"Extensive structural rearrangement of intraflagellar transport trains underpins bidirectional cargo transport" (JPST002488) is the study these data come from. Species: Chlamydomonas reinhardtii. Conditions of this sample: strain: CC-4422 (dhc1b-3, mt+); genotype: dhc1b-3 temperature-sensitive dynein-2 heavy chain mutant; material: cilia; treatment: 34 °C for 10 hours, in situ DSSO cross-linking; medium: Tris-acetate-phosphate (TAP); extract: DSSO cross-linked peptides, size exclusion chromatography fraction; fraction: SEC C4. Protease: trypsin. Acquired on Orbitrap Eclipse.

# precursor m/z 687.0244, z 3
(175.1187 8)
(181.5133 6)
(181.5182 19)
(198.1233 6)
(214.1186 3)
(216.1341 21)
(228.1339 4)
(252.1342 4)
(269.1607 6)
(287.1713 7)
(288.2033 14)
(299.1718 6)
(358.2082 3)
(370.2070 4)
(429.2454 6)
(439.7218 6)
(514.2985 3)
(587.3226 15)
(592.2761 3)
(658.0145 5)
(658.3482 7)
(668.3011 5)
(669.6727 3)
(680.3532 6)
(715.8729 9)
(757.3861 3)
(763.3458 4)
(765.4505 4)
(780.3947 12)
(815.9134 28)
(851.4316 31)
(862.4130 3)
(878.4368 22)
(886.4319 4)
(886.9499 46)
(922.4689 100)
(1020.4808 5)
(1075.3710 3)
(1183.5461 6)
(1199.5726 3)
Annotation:
175.1187,y1
288.2033,y2
514.2985,y4
757.3861,y6
587.3226,y9 2+
680.3532,y11 2+
715.8729,y12 2+
780.3947,y13 2+
815.9134,y14 2+
851.4316,y15 2+
886.9499,y16 2+
922.4689,y17 2+
658.0145,y18 3+
216.1341,b2
287.1713,b3
358.2082,b4
429.2454,b5
886.4319,b10
878.4368,y16-NH3 2+
198.1233,b2-H2O
269.1607,b3-H2O
214.1186,internal AAA
658.3482,y18 3+ iso1
Possible peptides: {"SKAAAAEAADFLRENPELR": "99%"}
PTMs: none
Formula: C88H143N27O30
Calculated mass: 2058.0494 Da
Precursor error: +0.9 ppm
Intensity explained: 81%
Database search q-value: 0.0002
Protein match: Uncharacterized protein (CHLRE_10g458600v5, A0A2K3DBQ1)
Location: 410-428
Taxon: Chlamydomonas reinhardtii
Observed mass: 2058.051 Da
Residues the ladder does not order: A9-D10, F11-R13, E14-N15, P16-E17